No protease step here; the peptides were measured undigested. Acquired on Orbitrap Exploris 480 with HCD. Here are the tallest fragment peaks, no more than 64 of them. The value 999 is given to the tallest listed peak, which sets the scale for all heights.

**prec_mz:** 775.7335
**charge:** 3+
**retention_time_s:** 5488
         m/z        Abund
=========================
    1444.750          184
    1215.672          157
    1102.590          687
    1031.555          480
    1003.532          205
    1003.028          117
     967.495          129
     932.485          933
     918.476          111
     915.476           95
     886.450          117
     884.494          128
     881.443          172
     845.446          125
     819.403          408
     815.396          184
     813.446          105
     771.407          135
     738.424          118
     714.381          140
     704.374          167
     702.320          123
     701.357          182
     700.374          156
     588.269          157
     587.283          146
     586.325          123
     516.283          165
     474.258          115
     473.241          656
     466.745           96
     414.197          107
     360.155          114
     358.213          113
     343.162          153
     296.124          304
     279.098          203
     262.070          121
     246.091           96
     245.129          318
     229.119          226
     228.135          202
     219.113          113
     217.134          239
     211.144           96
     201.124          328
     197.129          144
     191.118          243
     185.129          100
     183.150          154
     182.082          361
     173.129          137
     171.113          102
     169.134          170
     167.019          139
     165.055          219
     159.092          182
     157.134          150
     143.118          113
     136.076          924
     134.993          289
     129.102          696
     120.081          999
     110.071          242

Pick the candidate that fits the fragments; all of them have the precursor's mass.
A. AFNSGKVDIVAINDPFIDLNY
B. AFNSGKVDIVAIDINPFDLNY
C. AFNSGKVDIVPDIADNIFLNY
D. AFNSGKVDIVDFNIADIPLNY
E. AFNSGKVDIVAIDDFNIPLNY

Choose A, AFNSGKVDIVAINDPFIDLNY. Looking at matched b and y ions, we get 14 for A, 11 for B, 10 for C, 10 for D and 11 for E.

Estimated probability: 99%
Peak annotations: y1 at 182.082, y2 at 296.124, y7 at 881.443, b2 at 219.113, b7 at 704.374, b8 at 819.403, b9 at 932.485, b9++ at 466.745, b10 at 1031.555, b10++ at 516.283, b11 at 1102.590, b12 at 1215.672, b14 at 1444.750, b15++ at 771.407, y2-NH3 at 279.098, a2 at 191.118, internal-VA-CO at 143.118, internal-AI-CO at 157.134, internal-VA at 171.113, internal-AI at 185.129, internal-DI-CO at 201.124, internal-PF-CO at 217.134, internal-IN at 228.135, internal-DI at 229.119, internal-PF at 245.129, internal-IND at 343.162, internal-PFI at 358.213, internal-DPF at 360.155, internal-AIND at 414.197, internal-DPFI at 473.241, internal-PFIDL at 586.325, imm F at 120.081, imm Y at 136.076